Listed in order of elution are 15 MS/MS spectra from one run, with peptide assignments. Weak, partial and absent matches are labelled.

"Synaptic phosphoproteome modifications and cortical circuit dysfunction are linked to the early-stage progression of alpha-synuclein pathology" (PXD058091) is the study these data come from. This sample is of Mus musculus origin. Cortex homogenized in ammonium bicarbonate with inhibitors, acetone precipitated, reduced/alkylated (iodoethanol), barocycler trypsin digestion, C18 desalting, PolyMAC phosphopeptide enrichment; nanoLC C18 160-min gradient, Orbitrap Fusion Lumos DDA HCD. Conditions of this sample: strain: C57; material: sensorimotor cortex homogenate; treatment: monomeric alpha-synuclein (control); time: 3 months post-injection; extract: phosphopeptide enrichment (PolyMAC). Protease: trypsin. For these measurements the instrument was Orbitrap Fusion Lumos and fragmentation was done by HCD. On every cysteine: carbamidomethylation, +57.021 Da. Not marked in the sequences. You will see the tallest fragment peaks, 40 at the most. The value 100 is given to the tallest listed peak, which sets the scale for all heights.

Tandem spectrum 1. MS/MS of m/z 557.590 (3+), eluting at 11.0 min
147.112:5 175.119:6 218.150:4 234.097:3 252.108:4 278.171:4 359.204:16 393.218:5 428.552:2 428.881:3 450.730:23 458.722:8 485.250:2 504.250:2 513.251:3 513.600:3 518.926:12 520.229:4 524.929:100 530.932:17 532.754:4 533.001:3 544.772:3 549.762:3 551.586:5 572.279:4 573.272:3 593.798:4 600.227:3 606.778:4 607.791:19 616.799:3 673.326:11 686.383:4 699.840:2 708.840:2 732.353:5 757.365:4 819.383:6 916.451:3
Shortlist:
1. RRLETEDTSGS(+79.97)PSR - 0.98
Modified residues: phosphorylation on S11 | Neutral mass: 1669.748 Da
Assigned peaks: 175.119 y1 | 278.171 b4 2+ | 359.204 y3 | 393.218 b6 2+ | 450.730 b7 2+ | 485.250 y5-H3PO4 | 524.929 parent-H3PO4 3+ | 544.772 b9 2+ | 551.586 parent-H2O 3+ | 572.279 y6-H3PO4 | 573.272 b10 2+ | 607.791 b11-H3PO4 2+ | 673.326 y7-H3PO4 | 699.840 b13-H3PO4 2+ | 708.840 y13-H3PO4 2+

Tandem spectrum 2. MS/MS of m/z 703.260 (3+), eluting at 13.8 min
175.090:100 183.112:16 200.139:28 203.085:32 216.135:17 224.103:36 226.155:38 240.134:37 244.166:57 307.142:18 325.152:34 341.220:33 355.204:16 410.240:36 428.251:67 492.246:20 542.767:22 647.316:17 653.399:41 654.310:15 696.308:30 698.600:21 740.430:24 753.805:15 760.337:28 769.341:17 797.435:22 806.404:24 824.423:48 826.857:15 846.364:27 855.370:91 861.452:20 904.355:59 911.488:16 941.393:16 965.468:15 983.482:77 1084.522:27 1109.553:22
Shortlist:
1. AMGDEDS(+79.97)DES(+79.97)GGGSPKPSPK - 0.85
Modified residues: phosphorylation on S7 and phosphorylation on S10 | Neutral mass: 2106.758 Da
Assigned peaks: 175.090 a2 | 203.085 b2 | 226.155 y2-H2O | 244.166 y2 | 410.240 y4-H2O | 428.251 y4 | 653.399 y6 | 740.430 y7 | 753.805 y15-H3PO4 2+ | 904.355 y18-H3PO4 2+ | 911.488 y10 | 1109.553 y12-H3PO4

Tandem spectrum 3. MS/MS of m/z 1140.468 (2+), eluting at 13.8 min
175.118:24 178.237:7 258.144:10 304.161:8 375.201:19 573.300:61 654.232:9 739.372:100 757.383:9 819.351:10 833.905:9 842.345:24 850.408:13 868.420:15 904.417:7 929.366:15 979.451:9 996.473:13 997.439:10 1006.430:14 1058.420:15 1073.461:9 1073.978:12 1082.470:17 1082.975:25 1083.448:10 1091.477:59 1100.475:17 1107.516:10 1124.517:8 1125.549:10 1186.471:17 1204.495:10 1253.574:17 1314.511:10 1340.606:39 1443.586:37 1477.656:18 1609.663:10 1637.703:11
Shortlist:
1. VASAESCHSEQQEPS(+79.97)PTAER - 0.99
Modified residues: phosphorylation on S15 | Neutral mass: 2278.921 Da
Assigned peaks: 175.118 y1 | 258.144 b3 | 304.161 y2 | 375.201 y3 | 573.300 y5 | 739.372 y7-H3PO4 | 819.351 y7-H2O | 842.345 b8 | 868.420 y8-H3PO4 | 929.366 b9 | 996.473 y9-H3PO4 | 1006.430 y18-H3PO4 2+ | 1058.420 b10 | 1091.477 parent-H3PO4 2+ | 1124.517 y10-H3PO4 | 1186.471 b11 | 1204.495 y10-H2O | 1253.574 y11-H3PO4 | 1340.606 y12-H3PO4 | 1443.586 b13 | 1477.656 y13-H3PO4 | 1609.663 b15-H3PO4 | 1637.703 y14-H3PO4

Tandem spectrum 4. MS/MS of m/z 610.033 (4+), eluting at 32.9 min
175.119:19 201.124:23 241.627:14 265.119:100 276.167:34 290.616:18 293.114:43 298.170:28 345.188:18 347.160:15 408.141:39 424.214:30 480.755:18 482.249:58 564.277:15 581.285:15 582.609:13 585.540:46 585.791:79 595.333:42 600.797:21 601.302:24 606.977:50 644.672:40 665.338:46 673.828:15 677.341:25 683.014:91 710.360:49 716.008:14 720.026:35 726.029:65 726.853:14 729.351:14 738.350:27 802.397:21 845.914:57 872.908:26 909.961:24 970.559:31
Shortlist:
1. YEDIKSKEEQELHDIHS(+79.97)TR - 0.95
Modified residues: phosphorylation on S17 | Neutral mass: 2436.103 Da
Assigned peaks: 175.119 y1 | 241.627 y4-H3PO4 2+ | 265.119 a2 | 276.167 y2 | 290.616 y4 2+ | 293.114 b2 | 298.170 y5-H3PO4 2+ | 345.188 y3-H3PO4 | 347.160 y5 2+ | 408.141 b3 | 424.214 b7-NH3 2+ | 480.755 y8-H3PO4 2+ | 482.249 y4-H3PO4 | 585.540 parent-H3PO4 4+ | 585.791 parent-H3PO4 4+ iso1 | 595.333 y5-H3PO4 | 673.828 y11-H3PO4 2+ | 710.360 y6-H3PO4 | 738.350 b12-NH3 2+ | 802.397 y13-H3PO4 2+ | 845.914 y14-H3PO4 2+ | 872.908 b14 2+ | 909.961 y15-H3PO4 2+

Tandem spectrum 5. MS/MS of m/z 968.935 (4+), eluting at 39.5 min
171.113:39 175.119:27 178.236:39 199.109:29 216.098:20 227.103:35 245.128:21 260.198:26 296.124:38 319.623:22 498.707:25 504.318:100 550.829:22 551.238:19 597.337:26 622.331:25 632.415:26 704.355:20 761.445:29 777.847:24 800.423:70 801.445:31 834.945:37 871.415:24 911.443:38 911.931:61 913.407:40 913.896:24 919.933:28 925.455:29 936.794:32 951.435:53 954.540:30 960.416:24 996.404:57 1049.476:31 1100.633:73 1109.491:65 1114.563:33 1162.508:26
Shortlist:
1. TPDGGHSSQEIKSETSSNPS(+79.97)S(+79.97)PEICPNKEKPFIK - 0.25
2. TPDGGHSSQEIKSETSS(+79.97)NPSS(+79.97)PEICPNKEKPFIK - 0.25
3. TPDGGHSSQEIKSETS(+79.97)SNPSS(+79.97)PEICPNKEKPFIK - 0.20
4. TPDGGHSSQEIKS(+79.97)ETSSNPSS(+79.97)PEICPNKEKPFIK - 0.10
Neutral mass: 3871.711 Da
Assigned peaks for the first candidate: 171.113 a2 | 199.109 b2 | 216.098 internal SQ | 227.103 internal PE | 245.128 internal PF | 260.198 y2 | 296.124 b3-H2O | 498.707 b10 2+ | 504.318 y4 | 550.829 y9 2+ | 597.337 internal PNKEK | 622.331 y10-NH3 2+ | 632.415 y5 | 777.847 b15 2+ | 834.945 y14-H3PO4 2+ | 913.407 b18-NH3 2+ | 996.404 b10 | 1109.491 b11

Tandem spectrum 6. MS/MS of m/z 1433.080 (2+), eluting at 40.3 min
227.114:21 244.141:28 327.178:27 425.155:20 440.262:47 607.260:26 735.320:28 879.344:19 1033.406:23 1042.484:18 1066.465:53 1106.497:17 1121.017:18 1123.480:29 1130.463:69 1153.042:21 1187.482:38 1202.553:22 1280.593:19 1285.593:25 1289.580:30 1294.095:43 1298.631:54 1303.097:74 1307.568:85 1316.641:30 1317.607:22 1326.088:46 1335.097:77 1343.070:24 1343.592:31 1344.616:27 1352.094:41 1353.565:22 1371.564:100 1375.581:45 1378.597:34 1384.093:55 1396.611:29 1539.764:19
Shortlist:
1. S(+79.97)RTLS(+79.97)QSSESGTLPSGPPGHTM(+15.99)EVSC - 0.55
2. S(+79.97)RTLSQSSESGT(+79.97)LPSGPPGHTM(+15.99)EVSC - 0.10
3. SRT(+79.97)LS(+79.97)QSSESGTLPSGPPGHTM(+15.99)EVSC - 0.05
4. SRT(+79.97)LSQSSESGT(+79.97)LPSGPPGHTM(+15.99)EVSC - 0.05
Neutral mass: 2864.145 Da
Assigned peaks for the first candidate: 327.178 b3-H3PO4 | 425.155 b3 | 440.262 b4-H3PO4 | 607.260 b5-H3PO4 | 735.320 b6-H3PO4 | 879.344 y7 | 1033.406 y9 | 1066.465 y10-CH4SO | 1123.480 y11-CH4SO | 1130.463 y10 | 1187.482 y11 | 1307.568 y13-CH4SO | 1353.565 y13-H2O | 1371.564 y13 | 1384.093 parent-H3PO4 2+ | 1396.611 b13-H3PO4

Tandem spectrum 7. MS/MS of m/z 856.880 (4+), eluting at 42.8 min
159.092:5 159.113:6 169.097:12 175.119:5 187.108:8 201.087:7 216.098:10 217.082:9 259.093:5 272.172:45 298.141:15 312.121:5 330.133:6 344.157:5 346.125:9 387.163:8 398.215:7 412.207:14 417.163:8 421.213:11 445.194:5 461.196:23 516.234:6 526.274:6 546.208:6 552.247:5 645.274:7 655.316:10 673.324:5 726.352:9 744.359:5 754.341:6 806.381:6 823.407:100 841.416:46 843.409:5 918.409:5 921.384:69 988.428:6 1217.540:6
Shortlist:
1. VSEEAESQQWDTSKGDQVSQNGLPAEQGS(+79.97)PR - 0.90
Modified residues: phosphorylation on S29 | Neutral mass: 3423.491 Da
Assigned peaks: 159.092 imm. W | 159.113 a2 | 169.097 b2-H2O | 175.119 y1 | 187.108 b2 | 201.087 internal EA | 216.098 internal SQ | 217.082 internal SE | 259.093 internal EE | 272.172 y2 | 298.141 b3-H2O | 312.121 internal EEA-H2O | 330.133 internal EEA | 344.157 internal SQQ | 346.125 internal SEE | 387.163 internal SQNG | 398.215 y4-H3PO4 | 412.207 y8-H3PO4 2+ | 417.163 internal SEEA | 445.194 b4 | 461.196 y8 2+ | 516.234 b5 | 526.274 y5-H3PO4 | 645.274 b6 | 655.316 y6-H3PO4 | 726.352 y7-H3PO4 | 823.407 y8-H3PO4 | 921.384 y8 | 988.428 b9

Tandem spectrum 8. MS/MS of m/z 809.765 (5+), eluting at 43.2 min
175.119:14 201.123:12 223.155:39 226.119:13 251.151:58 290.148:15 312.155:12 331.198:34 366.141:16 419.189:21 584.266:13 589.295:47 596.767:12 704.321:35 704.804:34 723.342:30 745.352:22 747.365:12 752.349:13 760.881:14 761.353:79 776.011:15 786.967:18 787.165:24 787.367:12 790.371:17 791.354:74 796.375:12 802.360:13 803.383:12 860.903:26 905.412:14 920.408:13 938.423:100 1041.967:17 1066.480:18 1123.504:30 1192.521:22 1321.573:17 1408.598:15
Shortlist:
1. HLTQQDTRPAEQSLDMDDKDYSEADGLSERTT(+79.97)PSK - 0.20
2. HLTQQDTRPAEQSLDMDDKDY(+79.97)SEADGLSERTTPSK - 0.10
3. HLTQQDTRPAEQSLDMDDKDYSEADGLS(+79.97)ERTTPSK - 0.10
4. HLTQQDTRPAEQSLDMDDKDYS(+79.97)EADGLSERTTPSK - 0.05
Neutral mass: 4043.789 Da
Assigned peaks for the first candidate: 223.155 a2 | 251.151 b2 | 331.198 y3 | 723.342 b6 | 860.903 b15 2+

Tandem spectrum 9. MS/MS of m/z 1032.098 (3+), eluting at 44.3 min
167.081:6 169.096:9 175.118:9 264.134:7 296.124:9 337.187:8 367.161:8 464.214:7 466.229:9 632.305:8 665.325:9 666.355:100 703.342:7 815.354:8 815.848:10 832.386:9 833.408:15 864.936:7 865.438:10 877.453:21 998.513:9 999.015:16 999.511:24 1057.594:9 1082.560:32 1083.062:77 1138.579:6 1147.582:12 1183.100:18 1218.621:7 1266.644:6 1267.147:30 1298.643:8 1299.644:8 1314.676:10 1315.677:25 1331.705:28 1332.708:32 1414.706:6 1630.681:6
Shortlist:
1. T(+79.97)SRGSEPDDAQLQPPEDDDVNEDTVER - 0.20
2. TSRGS(+79.97)EPDDAQLQPPEDDDVNEDTVER - 0.20
3. TS(+79.97)RGSEPDDAQLQPPEDDDVNEDTVER - 0.15
Neutral mass: 3093.272 Da
Assigned peaks for the first candidate: 175.118 y1 | 815.354 y14 2+ | 815.848 y14 2+ iso1

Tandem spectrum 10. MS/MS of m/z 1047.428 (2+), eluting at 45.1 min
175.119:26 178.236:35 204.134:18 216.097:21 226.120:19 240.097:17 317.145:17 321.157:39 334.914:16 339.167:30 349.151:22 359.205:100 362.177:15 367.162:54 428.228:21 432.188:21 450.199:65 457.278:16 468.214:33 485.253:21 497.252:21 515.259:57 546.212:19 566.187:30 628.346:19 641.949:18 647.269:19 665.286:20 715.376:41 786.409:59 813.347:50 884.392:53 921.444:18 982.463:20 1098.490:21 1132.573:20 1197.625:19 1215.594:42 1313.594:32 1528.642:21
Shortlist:
1. (-17.03)-QSS(+79.97)VTSQSQDVASLSS(+79.97)PSR - 0.50
2. (-17.03)-QS(+79.97)SVTSQSQDVASLSS(+79.97)PSR - 0.30
3. (-17.03)-QSSVT(+79.97)SQSQDVASLSS(+79.97)PSR - 0.15
Neutral mass: 2092.841 Da
Assigned peaks for the first candidate: 175.119 y1 | 216.097 internal SQ | 317.145 internal TSQ | 359.205 y3 | 367.162 b4-H3PO4 | 428.228 y4-H3PO4 | 468.214 b5-H3PO4 | 515.259 y5-H3PO4 | 566.187 b5 | 628.346 y6-H3PO4 | 715.376 y7-H3PO4 | 786.409 y8-H3PO4 | 813.347 y7 | 884.392 y8 | 1098.490 y10 | 1215.594 y12-H3PO4 | 1313.594 y12 | 1528.642 y14

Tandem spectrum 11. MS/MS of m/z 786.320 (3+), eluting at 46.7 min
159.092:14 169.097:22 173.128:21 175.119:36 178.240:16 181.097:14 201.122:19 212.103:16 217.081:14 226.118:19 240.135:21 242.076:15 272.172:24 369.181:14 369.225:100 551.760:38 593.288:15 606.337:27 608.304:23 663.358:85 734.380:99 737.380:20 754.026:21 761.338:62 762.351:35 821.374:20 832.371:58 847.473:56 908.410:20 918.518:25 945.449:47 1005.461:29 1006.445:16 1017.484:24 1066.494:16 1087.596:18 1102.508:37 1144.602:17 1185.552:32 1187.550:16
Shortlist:
1. GSDYSWSYQT(+79.97)PPSSPSSSNSR - 0.40
2. GSDYSWSY(+79.97)QTPPSSPSSSNSR - 0.15
3. GSDY(+79.97)SWSYQTPPSSPSSSNSR - 0.10
4. GSDYSWS(+79.97)YQTPPSSPSSSNSR - 0.10
Neutral mass: 2355.938 Da
Assigned peaks for the first candidate: 159.092 imm. W | 175.119 y1 | 242.076 b3-H2O | 551.760 y11 2+ | 821.374 y8 | 908.410 y9 | 1005.461 y10 | 1102.508 y11 | 1185.552 y12-H3PO4

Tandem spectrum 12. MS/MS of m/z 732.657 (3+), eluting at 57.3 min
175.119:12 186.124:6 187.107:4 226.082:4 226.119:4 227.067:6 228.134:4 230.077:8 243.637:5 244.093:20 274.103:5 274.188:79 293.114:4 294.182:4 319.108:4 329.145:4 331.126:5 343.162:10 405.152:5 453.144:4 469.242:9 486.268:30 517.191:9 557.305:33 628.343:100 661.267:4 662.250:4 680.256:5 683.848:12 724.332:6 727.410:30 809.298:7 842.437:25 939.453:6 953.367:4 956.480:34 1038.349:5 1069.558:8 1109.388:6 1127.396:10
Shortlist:
1. DQSGEYECSALNDVAAPDVR - 0.99
Modified residues: only the fixed ones | Neutral mass: 2194.949 Da
Assigned peaks: 175.119 y1 | 226.082 b2-H2O | 227.067 b2-NH3 | 228.134 internal LN | 230.077 internal ND | 243.637 y4 2+ | 244.093 b2 | 274.103 internal SGE | 274.188 y2 | 293.114 internal EY | 319.108 internal CSA | 329.145 internal NDV | 331.126 b3 | 343.162 internal LND | 453.144 internal YEC | 469.242 y4-NH3 | 486.268 y4 | 517.191 b5 | 557.305 y5 | 628.343 y6 | 680.256 b6 | 727.410 y7 | 809.298 b7 | 842.437 y8 | 939.453 y9-NH3 | 956.480 y9 | 1038.349 b9-H2O | 1069.558 y10 | 1109.388 b10-H2O | 1127.396 b10

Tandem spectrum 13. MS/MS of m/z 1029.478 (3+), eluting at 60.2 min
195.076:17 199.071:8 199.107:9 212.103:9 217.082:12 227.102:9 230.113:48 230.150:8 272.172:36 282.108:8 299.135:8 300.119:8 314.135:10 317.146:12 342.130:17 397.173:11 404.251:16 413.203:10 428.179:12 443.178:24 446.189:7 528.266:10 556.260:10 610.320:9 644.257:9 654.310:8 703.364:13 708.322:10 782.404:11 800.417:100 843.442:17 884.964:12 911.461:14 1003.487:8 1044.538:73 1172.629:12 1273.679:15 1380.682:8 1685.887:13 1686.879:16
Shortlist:
1. TQSESETQESLT(+79.97)PSEVTKPFPPSDASVK - 0.80
2. TQSESETQES(+79.97)LTPSEVTKPFPPSDASVK - 0.05
Neutral mass: 3085.412 Da
Assigned peaks for the first candidate: 199.071 internal SE-H2O | 212.103 b2-H2O | 217.082 internal SE | 230.113 b2 | 230.150 internal TK | 299.135 b3-H2O | 300.119 b3-NH3 | 314.135 internal PSE | 317.146 b3 | 397.173 internal PPSD | 404.251 y4 | 413.203 internal PSEV | 428.179 b4-H2O | 446.189 b4 | 644.257 b6-H2O | 703.364 y7 | 782.404 y8-H2O | 800.417 y8 | 843.442 y16 2+ | 884.964 y17-H3PO4 2+ | 1044.538 y10 | 1172.629 y11 | 1273.679 y12 | 1685.887 y16 | 1686.879 y16 iso1

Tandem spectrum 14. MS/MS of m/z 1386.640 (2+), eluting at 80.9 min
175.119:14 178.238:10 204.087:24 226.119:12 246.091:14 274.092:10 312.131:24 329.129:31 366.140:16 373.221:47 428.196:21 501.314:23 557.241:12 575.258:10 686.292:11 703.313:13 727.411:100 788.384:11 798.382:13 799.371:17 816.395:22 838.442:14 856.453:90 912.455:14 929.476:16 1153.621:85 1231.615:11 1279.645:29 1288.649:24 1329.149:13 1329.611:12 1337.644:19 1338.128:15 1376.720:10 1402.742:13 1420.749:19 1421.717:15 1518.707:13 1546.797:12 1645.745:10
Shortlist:
1. NMTVEQLLTGS(+79.97)PTS(+79.97)PTVEPEKPTR - 0.75
2. NMTVEQLLT(+79.97)GSPTS(+79.97)PTVEPEKPTR - 0.20
Neutral mass: 2771.265 Da
Assigned peaks for the first candidate: 175.119 y1 | 246.091 b2 | 329.129 b3-H2O | 373.221 y3 | 428.196 b4-H2O | 501.314 y4 | 557.241 b5-H2O | 703.313 b6 | 727.411 y6 | 798.382 b7-H2O | 799.371 b7-NH3 | 816.395 b7 | 838.442 y7-H2O | 856.453 y7 | 912.455 b8-NH3 | 929.476 b8 | 1153.621 y10 | 1329.611 y23 2+ | 1337.644 parent-H3PO4 2+ | 1420.749 y13-H3PO4 | 1518.707 y13

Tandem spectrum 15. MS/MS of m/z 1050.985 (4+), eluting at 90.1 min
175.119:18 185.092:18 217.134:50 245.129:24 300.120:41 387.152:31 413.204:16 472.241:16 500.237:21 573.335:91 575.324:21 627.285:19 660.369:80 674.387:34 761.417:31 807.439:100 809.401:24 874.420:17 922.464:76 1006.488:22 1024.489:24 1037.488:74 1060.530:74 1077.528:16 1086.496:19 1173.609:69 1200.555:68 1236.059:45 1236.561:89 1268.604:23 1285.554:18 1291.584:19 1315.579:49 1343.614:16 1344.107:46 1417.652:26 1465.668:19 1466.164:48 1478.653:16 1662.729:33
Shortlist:
1. VKEFGISPSDIPFSQGGGSRPDLS(+79.97)PSYDYDDFSPSITR - 0.70
2. VKEFGISPSDIPFSQGGGS(+79.97)RPDLSPSYDYDDFSPSITR - 0.15
Neutral mass: 4199.911 Da
Assigned peaks for the first candidate: 175.119 y1 | 185.092 internal SP | 217.134 internal PF-CO | 245.129 internal PF | 300.120 internal PSD | 387.152 internal SPSD | 413.204 internal PSDI | 573.335 y5 | 660.369 y6 | 674.387 b6 | 761.417 b7 | 807.439 y7 | 922.464 y8 | 1037.488 y9 | 1060.530 b10 | 1173.609 b11 | 1200.555 y10 | 1236.059 y23-H3PO4 2+ | 1236.561 y23-H3PO4 2+ iso1 | 1315.579 y11 | 1343.614 y25-H3PO4 2+ | 1344.107 y25-H3PO4 2+ iso1 | 1465.668 y27-H3PO4 2+ | 1466.164 y27-H3PO4 2+ iso1 | 1478.653 y12 | 1662.729 y14